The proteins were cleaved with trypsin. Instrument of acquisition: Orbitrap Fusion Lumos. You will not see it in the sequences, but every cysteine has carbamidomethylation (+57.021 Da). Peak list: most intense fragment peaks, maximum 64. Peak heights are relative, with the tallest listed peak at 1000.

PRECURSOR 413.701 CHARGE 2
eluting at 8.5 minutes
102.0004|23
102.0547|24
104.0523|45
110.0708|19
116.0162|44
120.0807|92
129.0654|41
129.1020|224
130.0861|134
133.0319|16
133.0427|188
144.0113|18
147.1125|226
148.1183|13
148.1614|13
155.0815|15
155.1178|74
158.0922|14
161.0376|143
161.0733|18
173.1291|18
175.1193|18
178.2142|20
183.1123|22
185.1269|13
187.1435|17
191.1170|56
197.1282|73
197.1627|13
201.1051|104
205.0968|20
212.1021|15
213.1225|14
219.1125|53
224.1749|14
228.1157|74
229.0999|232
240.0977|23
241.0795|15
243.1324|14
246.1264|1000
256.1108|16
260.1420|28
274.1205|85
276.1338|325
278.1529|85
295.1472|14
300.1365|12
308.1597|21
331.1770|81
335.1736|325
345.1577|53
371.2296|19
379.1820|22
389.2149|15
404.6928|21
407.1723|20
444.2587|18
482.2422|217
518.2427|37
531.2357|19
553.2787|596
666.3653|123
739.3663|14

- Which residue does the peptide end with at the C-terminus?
  Lysine, written K.

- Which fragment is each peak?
  147.11 = y1+; 278.15 = y2+; 335.17 = y3+; 482.24 = y4+; 553.28 = y5+; 666.37 = y6+; 274.12 = b2+; 345.16 = b3+; 129.10 = y1-H2O+; 130.09 = y1-NH3+; 260.14 = y2-H2O+; 256.11 = b2-H2O+; 531.24 = b5-H2O+; 133.04 = a1+; 246.13 = a2+; 404.69 = precursor-H2O++; 185.13 = int. IA; 191.12 = int. AF-CO; 205.10 = int. FG; 219.11 = int. AF; 276.13 = int. AFG; 389.21 = int. IAFG; 407.17 = int. AFGM; 104.05 = imm. M; 120.08 = imm. F

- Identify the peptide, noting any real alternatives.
  CIAFGMK, probability 0.99

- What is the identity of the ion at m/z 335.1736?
  The peak at m/z 335.1736 belongs to y3+, i.e. the last 3 residues (GMK), charge 1+.